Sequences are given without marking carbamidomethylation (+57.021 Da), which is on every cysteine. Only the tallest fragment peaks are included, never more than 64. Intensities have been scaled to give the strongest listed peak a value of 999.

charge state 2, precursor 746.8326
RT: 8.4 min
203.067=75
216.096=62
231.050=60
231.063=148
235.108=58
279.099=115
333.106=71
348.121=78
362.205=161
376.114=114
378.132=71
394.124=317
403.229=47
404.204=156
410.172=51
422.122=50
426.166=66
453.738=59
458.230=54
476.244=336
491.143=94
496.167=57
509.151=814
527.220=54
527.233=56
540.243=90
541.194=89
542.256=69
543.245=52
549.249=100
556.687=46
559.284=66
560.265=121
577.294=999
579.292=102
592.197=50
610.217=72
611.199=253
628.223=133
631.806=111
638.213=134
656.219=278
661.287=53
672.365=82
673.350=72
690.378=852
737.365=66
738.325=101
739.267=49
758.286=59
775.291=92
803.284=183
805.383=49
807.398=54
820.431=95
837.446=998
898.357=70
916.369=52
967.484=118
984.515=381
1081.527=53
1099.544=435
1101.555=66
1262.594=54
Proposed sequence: DDYDFFITNTNK, very high
Modified residues: none | Precursor error: -0.8 ppm | Intensity explained: 78% | Bonds covered: 8 of 11 | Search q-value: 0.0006 | Organism: Acetivibrio thermocellus | Measured neutral mass: 1491.651 Da | Order not shown by the fragments: T10-K12
Interpreted peaks: y3 +TNK (362.205) | y4 +N (476.244) | y5 +T (577.294) | y6 +I (690.378) | y7 +F (837.446) | y8 +F (984.515) | y9 +D (1099.544) | y10 +Y (1262.594) | y10^2+ (631.806) | b2 +DD (231.063) | b3 +Y (394.124) | b4 +D (509.151) | b5 +F (656.219) | b6 +F (803.284) | b7 +I (916.369) | y5-18 (559.284) | y5-17 (560.265) | y6-18 (672.365) | y6-17 (673.350) | y8-17 (967.484) | y9-18 (1081.527) | b3-18 (376.114) | b4-18 (491.143) | b5-18 (638.213) | b7-18 (898.357) | a2 (203.067) | a5 (628.223) | a6 (775.291) | prec-17^2+ (738.325) | internal-TN (216.096) | internal-DY (279.099) | internal-DFF (410.172) | internal-YDF (426.166) | internal-DYDF (541.194)

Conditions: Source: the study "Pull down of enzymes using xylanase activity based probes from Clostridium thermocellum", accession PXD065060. Material from Acetivibrio thermocellus DSM 2360 was analysed. Conditions of this sample: strain: DSM 2360; material: secretome; medium: MTC medium with cellobiose. Digested with trypsin. Instrument | timsTOF HT.